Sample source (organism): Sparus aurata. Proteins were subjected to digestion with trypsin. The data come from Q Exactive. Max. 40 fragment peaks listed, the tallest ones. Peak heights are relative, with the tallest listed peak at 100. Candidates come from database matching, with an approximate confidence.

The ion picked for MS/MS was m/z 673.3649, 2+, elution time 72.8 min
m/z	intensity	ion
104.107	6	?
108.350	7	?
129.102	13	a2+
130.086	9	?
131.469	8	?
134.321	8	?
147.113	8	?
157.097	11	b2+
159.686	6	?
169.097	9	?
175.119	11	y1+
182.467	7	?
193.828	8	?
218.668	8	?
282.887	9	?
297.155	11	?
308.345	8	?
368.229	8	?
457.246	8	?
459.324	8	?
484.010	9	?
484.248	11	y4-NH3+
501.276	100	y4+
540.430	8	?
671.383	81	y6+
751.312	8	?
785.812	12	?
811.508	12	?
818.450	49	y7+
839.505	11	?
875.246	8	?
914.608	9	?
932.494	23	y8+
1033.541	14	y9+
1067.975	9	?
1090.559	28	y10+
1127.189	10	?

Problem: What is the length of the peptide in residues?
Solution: The peptide is 13 residues long.

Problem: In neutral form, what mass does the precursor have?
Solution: 1344.715 Da. Working: subtract the proton mass 1.00728 from the m/z, then multiply by 2.

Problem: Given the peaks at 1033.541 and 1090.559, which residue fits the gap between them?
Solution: Here the gap is 57.018, a match for glycine (G) with its residue mass of 57.021.

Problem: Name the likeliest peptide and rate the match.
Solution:
1) VGVGTNFGLPQTR, 0.99

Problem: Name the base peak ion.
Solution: The peak at m/z 501.276 is assigned to y4+, which represents the last 4 residues (PQTR), charge 1+.

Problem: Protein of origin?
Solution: Neurobeachin (LRBA, A0A671U652), residues 2174 to 2186.

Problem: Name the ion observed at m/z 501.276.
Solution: Ion: y4+. m/z: 501.276. Corresponds to the last 4 residues (PQTR), charge 1+.